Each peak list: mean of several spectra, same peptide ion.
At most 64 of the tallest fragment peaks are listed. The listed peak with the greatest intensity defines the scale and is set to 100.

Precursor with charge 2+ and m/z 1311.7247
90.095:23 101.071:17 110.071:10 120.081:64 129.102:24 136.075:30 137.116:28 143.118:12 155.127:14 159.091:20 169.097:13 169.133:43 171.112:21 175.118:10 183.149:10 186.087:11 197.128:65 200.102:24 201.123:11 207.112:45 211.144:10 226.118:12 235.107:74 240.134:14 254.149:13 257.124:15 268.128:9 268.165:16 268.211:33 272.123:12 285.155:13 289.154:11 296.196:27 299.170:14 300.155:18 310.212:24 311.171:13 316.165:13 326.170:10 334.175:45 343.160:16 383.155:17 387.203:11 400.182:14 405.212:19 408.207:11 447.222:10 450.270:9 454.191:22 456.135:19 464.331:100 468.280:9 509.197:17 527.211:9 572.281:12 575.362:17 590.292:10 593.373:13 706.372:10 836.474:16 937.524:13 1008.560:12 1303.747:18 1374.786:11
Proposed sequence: SFVAQGVDAIFIAPVVATGWEPVLK(+8)
Conf.: confident
Monoisotopic mass: 2621.4349 Da; Species: Escherichia coli; Order taken from the database: S1-F2, Q5-G6, V7-I12, P14-V16, G19-W20, P22-V23
Labelled peaks: 155.127 = y1; 268.211 = y2; 464.331 = y4; 593.373 = y5; 836.474 = y7; 937.524 = y8; 1008.560 = y9; 1303.747 = y12; 1374.786 = y13; 235.107 = b2; 334.175 = b3; 405.212 = b4; 590.292 = b6; 137.116 = y1-H2O; 575.362 = y5-H2O; 316.165 = b3-H2O; 387.203 = b4-H2O; 572.281 = b6-H2O; 207.112 = a2; 143.118 = internal VA-CO; 169.097 = internal AP; 169.133 = internal PV-CO; 171.112 = internal VA; 186.087 = internal QG; 197.128 = internal PV; 200.102 = internal AQ; 257.124 = internal AQG; 268.165 = internal APV; 272.123 = internal GVD; 285.155 = internal QGV; 296.196 = internal PVV; 299.170 = internal VAQ; 300.155 = internal DAI; 310.212 = internal PVL; 326.170 = internal EPV; 343.160 = internal GVDA; 400.182 = internal QGVD; 447.222 = internal DAIF; 468.280 = internal PVVAT; 101.071 = immonium Q; 120.081 = immonium F; 159.091 = immonium W

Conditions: Sample: Escherichia coli. Precursors were fragmented using HCD.